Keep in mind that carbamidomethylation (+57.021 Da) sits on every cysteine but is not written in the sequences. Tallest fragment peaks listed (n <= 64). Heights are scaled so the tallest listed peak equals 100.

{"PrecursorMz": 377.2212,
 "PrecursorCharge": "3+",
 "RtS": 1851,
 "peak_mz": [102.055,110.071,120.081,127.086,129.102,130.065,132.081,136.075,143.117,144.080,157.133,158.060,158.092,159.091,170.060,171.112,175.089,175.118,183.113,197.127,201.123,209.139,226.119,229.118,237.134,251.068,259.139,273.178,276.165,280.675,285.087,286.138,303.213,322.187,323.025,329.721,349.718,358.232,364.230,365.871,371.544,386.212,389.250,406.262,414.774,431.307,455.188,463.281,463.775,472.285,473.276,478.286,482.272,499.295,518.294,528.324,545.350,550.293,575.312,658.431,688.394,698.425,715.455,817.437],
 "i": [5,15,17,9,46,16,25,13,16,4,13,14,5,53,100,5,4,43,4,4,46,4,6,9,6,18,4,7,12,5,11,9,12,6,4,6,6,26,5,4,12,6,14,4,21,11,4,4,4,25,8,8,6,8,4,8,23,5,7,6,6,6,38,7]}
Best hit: WDLGLNKKR
Conf.: 99%
Elemental formula: C51H84N16O13 | Theoretical neutral mass: 1128.6404 Da | Precursor mass error: +1.2 ppm | Share of listed intensity explained: 38% | Bonds covered: 8 of 8 | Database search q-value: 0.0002
Assignments: 158.092 = y1-NH3, 159.091 = imm(W), 175.118 = y1, 273.178 = y4++, 286.138 = int. DLG, 303.213 = y2, 329.721 = y5++, 349.718 = y6-NH3++, 358.232 = y6++, 371.544 = precursor-NH3+++, 406.262 = y7-NH3++, 414.774 = y7++, 431.307 = y3, 463.281 = y8-H2O++, 463.775 = y8-NH3++, 472.285 = y8++, 528.324 = y4-NH3, 545.350 = y4, 658.431 = y5, 698.425 = y6-NH3, 715.455 = y6

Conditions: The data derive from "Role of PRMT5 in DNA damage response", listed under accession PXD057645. The sample comes from Homo sapiens. Recorded for this sample: treatment: untreated. enzyme=trypsin. Which instrument and fragmentation? Orbitrap Exploris 240 and HCD.